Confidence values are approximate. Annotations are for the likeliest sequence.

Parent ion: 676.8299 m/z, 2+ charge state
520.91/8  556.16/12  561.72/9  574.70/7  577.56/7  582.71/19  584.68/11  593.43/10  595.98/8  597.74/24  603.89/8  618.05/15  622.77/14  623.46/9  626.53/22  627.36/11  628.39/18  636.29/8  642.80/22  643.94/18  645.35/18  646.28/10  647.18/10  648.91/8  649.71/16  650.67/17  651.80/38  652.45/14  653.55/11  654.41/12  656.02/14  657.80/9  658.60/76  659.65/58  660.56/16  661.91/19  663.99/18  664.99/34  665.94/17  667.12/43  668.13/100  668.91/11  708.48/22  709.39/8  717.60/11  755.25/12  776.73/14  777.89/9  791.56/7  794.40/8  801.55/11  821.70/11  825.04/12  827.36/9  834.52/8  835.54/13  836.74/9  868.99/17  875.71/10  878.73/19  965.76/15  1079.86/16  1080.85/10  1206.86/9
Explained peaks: prec-H2O²⁺ at 668.13, y6 at 708.48, y8 at 878.73, b6-NH3 at 628.39, y10 at 1079.86, y9 at 965.76, y7 at 821.70, y5 at 593.43, y10 13C at 1080.85, b11 at 1206.86, y6 13C at 709.39
Best hit: WSNSGLDM(ox)SVLK (confidence 99%)
Modifications: oxidation on M8; Elemental formula: C58H93N15O20S; Error: +0.8 ppm; Share of listed intensity explained: 22%; Bond coverage: 7 of 11; Protein match: TF-B3 domain-containing protein (SELMODRAFT_445871, D8SLZ0); Neutral mass: 1351.645 Da

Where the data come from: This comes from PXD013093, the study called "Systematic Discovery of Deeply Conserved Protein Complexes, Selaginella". The origin of the sample is Selaginella moellendorffii. Experimental condition: run type: fraction series; material: green tissue; extract: native protein extract, size exclusion chromatography; fraction: SEC fraction 06. Digestion enzyme: trypsin. These spectra were measured on Orbitrap Fusion Lumos. Fragments were measured at unit resolution, so match them within 0.5 m/z.